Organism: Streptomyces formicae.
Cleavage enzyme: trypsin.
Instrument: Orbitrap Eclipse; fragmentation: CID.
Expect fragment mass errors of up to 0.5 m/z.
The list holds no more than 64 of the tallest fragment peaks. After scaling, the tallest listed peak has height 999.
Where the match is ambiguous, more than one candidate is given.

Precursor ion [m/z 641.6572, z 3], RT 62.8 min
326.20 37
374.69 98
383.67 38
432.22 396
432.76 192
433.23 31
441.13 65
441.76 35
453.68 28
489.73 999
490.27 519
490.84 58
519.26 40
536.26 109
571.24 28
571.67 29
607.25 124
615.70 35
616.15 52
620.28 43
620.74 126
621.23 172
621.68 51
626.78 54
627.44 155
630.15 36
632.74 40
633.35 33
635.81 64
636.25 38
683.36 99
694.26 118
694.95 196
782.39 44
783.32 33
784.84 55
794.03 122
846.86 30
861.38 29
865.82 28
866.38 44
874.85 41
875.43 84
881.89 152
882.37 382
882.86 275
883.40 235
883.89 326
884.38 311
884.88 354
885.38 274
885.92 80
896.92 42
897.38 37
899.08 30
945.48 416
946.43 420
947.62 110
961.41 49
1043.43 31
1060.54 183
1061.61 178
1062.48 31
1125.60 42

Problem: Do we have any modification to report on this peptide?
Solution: Yes; a TMTpro tag on the N-terminus.

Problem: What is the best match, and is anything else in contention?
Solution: [+304.2071]-ATRDDDYVFPTYR - secure, 99%

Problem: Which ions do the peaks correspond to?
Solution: 536.26 [y4]; 683.36 [y5]; 782.39 [y6]; 945.48 [y7]; 1060.54 [y8]; 633.35 [b3]; 374.69 [b4²⁺]; 432.22 [b5²⁺]; 489.73 [b6²⁺]; 571.24 [b7²⁺]; 621.23 [b8²⁺]; 694.26 [b9²⁺]; 874.85 [b12²⁺]; 519.26 [y4-NH3]